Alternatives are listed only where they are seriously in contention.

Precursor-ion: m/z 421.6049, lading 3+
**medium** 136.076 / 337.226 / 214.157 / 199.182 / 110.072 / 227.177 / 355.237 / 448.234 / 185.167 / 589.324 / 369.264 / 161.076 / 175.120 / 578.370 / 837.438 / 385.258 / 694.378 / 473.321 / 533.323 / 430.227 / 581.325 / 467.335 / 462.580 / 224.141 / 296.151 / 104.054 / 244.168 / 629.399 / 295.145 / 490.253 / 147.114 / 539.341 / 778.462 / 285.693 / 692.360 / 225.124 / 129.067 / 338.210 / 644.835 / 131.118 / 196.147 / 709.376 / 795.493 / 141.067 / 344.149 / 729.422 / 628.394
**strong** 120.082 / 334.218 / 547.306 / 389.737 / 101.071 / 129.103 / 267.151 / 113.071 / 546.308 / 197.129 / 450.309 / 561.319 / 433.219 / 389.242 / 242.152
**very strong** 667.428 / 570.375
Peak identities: 147.114 [y1 +K], 473.321 [y4 +LRG], 570.375 [y5 +P], 285.693 [y5^2], 667.428 [y6 +P], 334.218 [y6^2], 795.493 [y7 +Q], 242.152 [b2 +QL], 355.237 [b3 +L], 129.103 [y1-18], 778.462 [y7-17], 389.737 [y7-17^2], 224.141 [b2-18], 225.124 [b2-17], 337.226 [b3-18], 338.210 [b3-17], 450.309 [b4-18], 578.370 [b5-18], 101.071 [a1], 214.157 [a2], 199.182 [int. LL-28], 227.177 [int. LL]
Peptide call: QLLLQPPLRGK (prob. 0.99)
Intensity explained: 48%
Bond coverage: 7 of 10
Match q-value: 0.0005
Species: Acididesulfobacillus acetoxydans
Measured neutral mass: 1261.793 Da
Stretches of unproven order: Q1-L2, L8-G10

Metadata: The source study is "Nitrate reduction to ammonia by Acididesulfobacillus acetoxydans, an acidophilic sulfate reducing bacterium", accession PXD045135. Species sampled: Acididesulfobacillus acetoxydans. Sample conditions: strain: DSM 29876; material: cells; medium: anoxic basal medium with glycerol and yeast extract; time: mid-exponential phase; treatment: nitrate as electron acceptor (20 mM nitrate). Enzyme: trypsin. Fragmentation by HCD; spectra measured on Orbitrap Exploris 480.